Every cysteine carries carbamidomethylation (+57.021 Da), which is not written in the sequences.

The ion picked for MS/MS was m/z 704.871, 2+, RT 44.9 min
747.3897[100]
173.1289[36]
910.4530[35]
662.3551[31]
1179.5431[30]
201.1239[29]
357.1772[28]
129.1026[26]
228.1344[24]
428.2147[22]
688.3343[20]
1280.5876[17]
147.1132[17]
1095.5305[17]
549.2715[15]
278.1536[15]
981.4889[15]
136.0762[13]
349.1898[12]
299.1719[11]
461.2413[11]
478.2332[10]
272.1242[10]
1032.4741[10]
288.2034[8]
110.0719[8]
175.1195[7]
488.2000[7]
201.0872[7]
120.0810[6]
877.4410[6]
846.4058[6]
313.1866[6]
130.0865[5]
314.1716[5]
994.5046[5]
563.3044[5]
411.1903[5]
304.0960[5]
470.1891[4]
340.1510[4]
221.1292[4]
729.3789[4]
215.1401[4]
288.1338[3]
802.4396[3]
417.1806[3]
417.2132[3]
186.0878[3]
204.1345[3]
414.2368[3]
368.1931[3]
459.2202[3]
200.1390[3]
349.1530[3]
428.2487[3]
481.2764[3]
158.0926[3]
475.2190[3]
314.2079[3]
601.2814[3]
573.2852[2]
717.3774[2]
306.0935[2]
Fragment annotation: 147.1132 is y1 +K, 563.3044 is y5, 747.3897 is y7 +PS, 910.4530 is y8 +Y, 981.4889 is y9 +A, 1095.5305 is y10 +N, 201.1239 is b2 +SI, 314.2079 is b3 +I, 428.2487 is b4 +N, 662.3551 is b6 +AY, 129.1026 is y1-H2O, 130.0865 is y1-NH3, 729.3789 is y7-H2O, 481.2764 is b5-H2O, 173.1289 is a2, 158.0926 is internal NA-CO, 186.0878 is internal NA, 200.1390 is internal IN-CO, 228.1344 is internal IN, 272.1242 is internal PSS, 299.1719 is internal INA, 349.1530 is internal NAY, 488.2000 is internal PSSSE, 601.2814 is internal PSSSEL, 136.0762 is immonium Y
Top candidate: SIINAYPSSSELK (firm, 99%)
Modifications: none
Bond coverage: 7 of 12
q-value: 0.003
Measured neutral mass: 1407.727 Da
Termini: one end was not made by the enzyme

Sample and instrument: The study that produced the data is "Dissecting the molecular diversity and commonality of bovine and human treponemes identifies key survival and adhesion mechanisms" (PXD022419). The sample: organism: Treponema phagedenis; material: cell pellet. Protein cleavage by trypsin. Spectra from Q Exactive.